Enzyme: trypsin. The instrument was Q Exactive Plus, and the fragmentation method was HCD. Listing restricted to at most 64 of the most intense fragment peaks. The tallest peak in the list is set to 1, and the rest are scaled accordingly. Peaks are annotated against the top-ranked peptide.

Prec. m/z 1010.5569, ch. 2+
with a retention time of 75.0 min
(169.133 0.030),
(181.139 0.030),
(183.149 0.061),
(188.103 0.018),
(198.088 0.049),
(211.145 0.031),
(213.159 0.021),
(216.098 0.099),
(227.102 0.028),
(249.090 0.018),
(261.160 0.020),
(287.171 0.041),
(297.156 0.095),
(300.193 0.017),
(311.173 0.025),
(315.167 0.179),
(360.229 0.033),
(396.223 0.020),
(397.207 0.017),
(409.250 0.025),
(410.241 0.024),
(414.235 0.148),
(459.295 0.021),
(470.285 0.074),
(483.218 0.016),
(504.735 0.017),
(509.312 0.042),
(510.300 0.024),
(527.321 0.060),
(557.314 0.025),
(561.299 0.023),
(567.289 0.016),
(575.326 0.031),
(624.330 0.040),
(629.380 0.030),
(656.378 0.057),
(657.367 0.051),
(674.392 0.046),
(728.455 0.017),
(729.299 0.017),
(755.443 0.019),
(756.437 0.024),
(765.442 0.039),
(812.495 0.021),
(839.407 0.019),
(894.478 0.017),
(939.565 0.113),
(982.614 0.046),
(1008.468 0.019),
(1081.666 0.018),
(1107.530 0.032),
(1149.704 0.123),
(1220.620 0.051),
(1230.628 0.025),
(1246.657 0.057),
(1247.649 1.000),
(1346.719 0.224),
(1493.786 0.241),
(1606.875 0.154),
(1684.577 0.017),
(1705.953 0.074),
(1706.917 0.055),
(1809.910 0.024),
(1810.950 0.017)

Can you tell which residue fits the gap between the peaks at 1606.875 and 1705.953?
Delta = 99.078; match: valine (V) (residue mass 99.068).

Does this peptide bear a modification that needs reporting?
Yes. Modification(s): a heavy SILAC label on R17.

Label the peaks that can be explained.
{"y1+ +R(+6)": 181.139, "y3+ +VE": 409.250, "y6+ +AWV": 765.442, "y7+ +E": 894.478, "y10+ +PQQ": 1247.649, "y10++": 624.330, "y11+ +V": 1346.719, "y12+ +F": 1493.786, "y13+ +L": 1606.875, "y14+ +V": 1705.953, "b2+ +NT": 216.098, "b3+ +V": 315.167, "b4+ +V": 414.235, "b5+ +L": 527.321, "b6+ +F": 674.392, "y9-NH3++": 567.289, "y10-NH3+": 1230.628, "b2-H2O+": 198.088, "b3-H2O+": 297.156, "b4-H2O+": 396.223, "b4-NH3+": 397.207, "b5-H2O+": 509.312, "b5-NH3+": 510.300, "b6-H2O+": 656.378, "b6-NH3+": 657.367, "b7-H2O+": 755.443, "b7-NH3+": 756.437, "a2+": 188.103, "a3+": 287.171, "VL internal": 213.159, "LF internal": 261.160, "TVV internal": 300.193, "VLF internal": 360.229, "VVLF internal": 459.295, "PQQE internal": 483.218}

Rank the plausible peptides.
* NTVVLFVPQQEAWVVER(+6) (99%)

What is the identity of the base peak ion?
m/z 1247.649 represents y10+, namely the last 10 residues (PQQEAWVVER), charge 1+.

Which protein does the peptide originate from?
Stomatin-like protein 2, mitochondrial (STOML2, Q9UJZ1), residues 35 to 51.

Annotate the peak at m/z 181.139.
Ion y1+ is the peak at m/z 181.139: the last residue (R), charge 1+.